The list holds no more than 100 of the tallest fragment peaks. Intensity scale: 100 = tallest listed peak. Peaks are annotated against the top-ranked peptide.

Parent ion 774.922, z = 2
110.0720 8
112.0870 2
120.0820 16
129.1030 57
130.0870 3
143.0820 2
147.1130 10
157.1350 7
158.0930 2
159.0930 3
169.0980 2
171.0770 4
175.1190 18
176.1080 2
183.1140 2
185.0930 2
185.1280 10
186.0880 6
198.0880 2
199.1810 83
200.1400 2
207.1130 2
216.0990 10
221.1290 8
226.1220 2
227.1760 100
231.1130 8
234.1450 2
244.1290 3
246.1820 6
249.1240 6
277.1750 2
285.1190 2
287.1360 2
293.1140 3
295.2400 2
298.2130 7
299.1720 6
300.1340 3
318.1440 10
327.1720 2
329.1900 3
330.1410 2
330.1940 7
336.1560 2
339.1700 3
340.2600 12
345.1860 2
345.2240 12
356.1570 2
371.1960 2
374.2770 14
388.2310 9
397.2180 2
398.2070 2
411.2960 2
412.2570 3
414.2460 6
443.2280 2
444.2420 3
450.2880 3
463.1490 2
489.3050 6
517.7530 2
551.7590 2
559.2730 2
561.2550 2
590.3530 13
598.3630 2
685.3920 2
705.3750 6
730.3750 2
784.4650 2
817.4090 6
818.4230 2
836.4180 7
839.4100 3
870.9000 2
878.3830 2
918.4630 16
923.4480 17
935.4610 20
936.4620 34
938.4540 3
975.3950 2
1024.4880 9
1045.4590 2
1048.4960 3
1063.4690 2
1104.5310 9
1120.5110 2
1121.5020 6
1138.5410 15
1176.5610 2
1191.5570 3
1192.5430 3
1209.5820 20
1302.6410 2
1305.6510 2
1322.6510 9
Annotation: 147.1130 (y_1) | 246.1820 (y_2) | 374.2770 (y_3) | 489.3050 (y_4) | 590.3530 (y_5) | 705.3750 (y_6) | 836.4180 (y_7) | 923.4480 (y_8) | 1024.4880 (y_9) | 1138.5410 (y_10) | 1209.5820 (y_11) | 1322.6510 (y_12) | 227.1760 (b_2) | 340.2600 (b_3) | 411.2960 (b_4) | 129.1030 (y_1-H2O) | 130.0870 (y_1-NH3) | 1121.5020 (y_10-NH3) | 561.2550 (y_10-NH3++) | 1191.5570 (y_11-H2O) | 1192.5430 (y_11-NH3) | 1305.6510 (y_12-NH3) | 199.1810 (a_2) | 157.1350 (int. IA-CO) | 158.0930 (int. AN-CO) | 185.1280 (int. IA) | 186.0880 (int. AN) | 198.0880 (int. NT-H2O) | 216.0990 (int. NT) | 244.1290 (int. DK) | 287.1360 (int. ANT) | 298.2130 (int. LIA) | 299.1720 (int. IAN) | 412.2570 (int. LIAN) | 463.1490 (int. MDTD)
Rank 1: ILIANTSMDTDKVK, 0.99
Chemical formula: C66H117N17O23S
Monoisotopic mass: 1547.8229 Da
Bond coverage: 12 of 13
Protein match: T-complex protein 1 subunit beta (NCU02207, Q7S465)
Protein positions: 234-247
Order not shown by the fragments: none

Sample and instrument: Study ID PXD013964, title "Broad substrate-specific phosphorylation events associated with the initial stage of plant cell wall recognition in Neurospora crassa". In terms of species, the sample is from Neurospora crassa. The sample: strain: FGSC 2489; genotype: wild type; medium: Vogel's salts, pre-grown on 2% sucrose; treatment: D-xylose; dose: 2 mM; time: 2 minute. Cleaved with trypsin. Data acquired on Q Exactive.